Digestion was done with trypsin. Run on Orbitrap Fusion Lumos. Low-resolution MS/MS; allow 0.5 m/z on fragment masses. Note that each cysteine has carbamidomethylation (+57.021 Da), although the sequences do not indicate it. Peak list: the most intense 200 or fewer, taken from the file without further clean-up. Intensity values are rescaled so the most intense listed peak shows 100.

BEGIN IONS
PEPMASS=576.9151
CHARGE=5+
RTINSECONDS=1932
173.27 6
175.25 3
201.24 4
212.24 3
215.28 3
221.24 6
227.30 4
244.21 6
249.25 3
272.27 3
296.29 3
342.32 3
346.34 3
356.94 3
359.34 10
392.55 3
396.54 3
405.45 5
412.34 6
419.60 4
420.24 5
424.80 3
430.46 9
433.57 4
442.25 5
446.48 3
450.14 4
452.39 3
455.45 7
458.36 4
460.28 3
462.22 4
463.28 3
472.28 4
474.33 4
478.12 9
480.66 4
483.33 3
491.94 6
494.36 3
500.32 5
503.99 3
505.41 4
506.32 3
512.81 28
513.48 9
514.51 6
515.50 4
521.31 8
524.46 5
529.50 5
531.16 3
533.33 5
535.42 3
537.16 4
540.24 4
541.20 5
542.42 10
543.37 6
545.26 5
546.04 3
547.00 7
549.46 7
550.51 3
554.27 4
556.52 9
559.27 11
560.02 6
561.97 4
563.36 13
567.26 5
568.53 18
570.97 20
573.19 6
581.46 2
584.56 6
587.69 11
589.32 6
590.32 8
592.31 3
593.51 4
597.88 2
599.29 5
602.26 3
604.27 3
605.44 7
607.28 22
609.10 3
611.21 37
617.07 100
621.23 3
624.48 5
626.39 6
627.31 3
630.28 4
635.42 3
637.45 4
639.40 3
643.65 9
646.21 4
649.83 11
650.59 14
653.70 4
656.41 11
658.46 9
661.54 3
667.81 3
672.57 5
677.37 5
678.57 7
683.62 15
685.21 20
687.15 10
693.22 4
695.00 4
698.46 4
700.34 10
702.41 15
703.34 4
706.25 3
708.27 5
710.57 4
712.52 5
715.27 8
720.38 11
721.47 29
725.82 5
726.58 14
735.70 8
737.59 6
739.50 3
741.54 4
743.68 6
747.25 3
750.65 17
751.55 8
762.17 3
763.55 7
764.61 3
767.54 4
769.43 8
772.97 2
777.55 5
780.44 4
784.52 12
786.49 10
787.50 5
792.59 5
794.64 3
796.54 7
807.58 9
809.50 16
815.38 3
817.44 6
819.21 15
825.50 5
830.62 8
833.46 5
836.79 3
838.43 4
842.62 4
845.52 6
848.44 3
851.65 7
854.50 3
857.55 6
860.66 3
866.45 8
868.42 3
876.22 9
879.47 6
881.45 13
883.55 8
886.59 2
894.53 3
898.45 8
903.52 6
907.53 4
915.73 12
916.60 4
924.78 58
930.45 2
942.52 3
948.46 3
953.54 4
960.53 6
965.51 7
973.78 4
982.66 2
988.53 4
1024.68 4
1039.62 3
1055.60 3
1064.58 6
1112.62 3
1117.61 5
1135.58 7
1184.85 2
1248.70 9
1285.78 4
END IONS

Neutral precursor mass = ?
2879.539 Da, obtained as 5 × (m/z − 1.00728).

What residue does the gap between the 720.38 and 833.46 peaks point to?
The spacing comes out at 113.08. That corresponds to leucine or isoleucine (L/I), residue mass 113.08.

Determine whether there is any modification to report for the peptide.
No, there is none to report.

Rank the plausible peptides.
TFDNELLTVPNHTLTSDVVKNPVAKK
How sure: 99%
Next best: none

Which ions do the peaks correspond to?
b2 249.25 | b4 478.12 | y5 542.42 | b5 607.28 | y17^3 617.07 | y12^2 643.65 | y18^3 649.83 | y6 656.41 | y19^3 683.62 | y13^2 700.34 | b6-H2O 702.41 | b6 720.38 | y20^3 721.47 | y14^2 750.65 | y7 784.52 | y15^2 819.21 | b7 833.46 | y16^2 876.22 | y8 883.55 | y17-H2O^2 915.73 | y17^2 924.78 | y9 982.66 | y12 1285.78

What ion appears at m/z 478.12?
m/z 478.12 is b4: the first 4 residues (TFDN), charge 1+.